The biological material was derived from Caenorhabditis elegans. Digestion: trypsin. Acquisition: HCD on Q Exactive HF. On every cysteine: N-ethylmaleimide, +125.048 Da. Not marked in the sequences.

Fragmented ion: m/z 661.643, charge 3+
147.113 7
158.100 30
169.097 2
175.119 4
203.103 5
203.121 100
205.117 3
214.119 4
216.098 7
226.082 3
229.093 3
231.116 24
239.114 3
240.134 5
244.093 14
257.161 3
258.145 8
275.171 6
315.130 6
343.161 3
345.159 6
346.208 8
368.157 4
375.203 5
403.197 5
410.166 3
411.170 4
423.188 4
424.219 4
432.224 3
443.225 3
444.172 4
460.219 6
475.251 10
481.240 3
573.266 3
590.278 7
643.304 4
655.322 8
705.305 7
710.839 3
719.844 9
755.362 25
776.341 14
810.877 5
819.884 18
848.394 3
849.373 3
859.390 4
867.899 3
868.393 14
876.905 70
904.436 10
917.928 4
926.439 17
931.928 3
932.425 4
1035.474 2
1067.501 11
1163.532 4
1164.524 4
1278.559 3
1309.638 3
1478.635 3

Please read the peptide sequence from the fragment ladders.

For the precursor at m/z 661.643 in charge state 3+, the neutral mass is 1981.907 Da.

y ladder as read from the C-terminus, with water plus a proton (19.018) as the base:
y1 147.113: +128.095 = K
y2 275.171: +128.058 = Q
y3 346.208: +71.037 = A
y4 475.251: +129.043 = E
y5 590.278: +115.027 = D
y6 705.305: +115.027 = D
y7 776.341: +71.036 = A
y8 904.436: +128.095 = K
y9 1067.501: +163.065 = Y
y ion 1309.638: +242.137 = a gap consistent with E + L/I, or K + N
From: last y ion; to: whole peptide (MH+); difference: 673.28 = a stretch of undetermined residues

b fragments, read from the N-terminus, starting with one proton (1.007):
b2 231.116: +230.109 = a gap consistent with E + T, or M + V
b3 345.159: +114.043 = N

Across the two ladders, b 345.159 to the complement of y 1309.638: 329.12 = a stretch of undetermined residues

These singly charged ions give only part of the sequence: (230.109 Da)N(329.12 Da)(242.137 Da)YKADDEAQK.

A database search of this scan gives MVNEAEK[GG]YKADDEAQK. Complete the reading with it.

230.109 = MV (calculated 230.109)
329.12 = EAE (calculated 329.122)
242.137 = K[GG] (calculated 242.138)
Peptide mass: 1981.905 Da (calculated).

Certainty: 0.99
Ions assigned:
mz,ion
147.11,y1+
275.17,y2+
346.21,y3+
475.25,y4+
590.28,y5+
705.31,y6+
776.34,y7+
904.44,y8+
1067.50,y9+
1309.64,y10+
655.32,y10++
719.84,y11++
755.36,y12++
819.88,y13++
876.91,y14++
926.44,y15++
231.12,b2+
345.16,b3+
257.16,y2-H2O+
258.15,y2-NH3+
710.84,y11-H2O++
810.88,y13-H2O++
867.90,y14-H2O++
868.39,y14-NH3++
917.93,y15-NH3++
203.12,a2+
214.12,internal VN
216.10,internal NE-CO
226.08,internal NE-H2O
244.09,internal NE
315.13,internal NEA
343.16,internal VNE
443.23,internal AEK[GG]
444.17,internal NEAE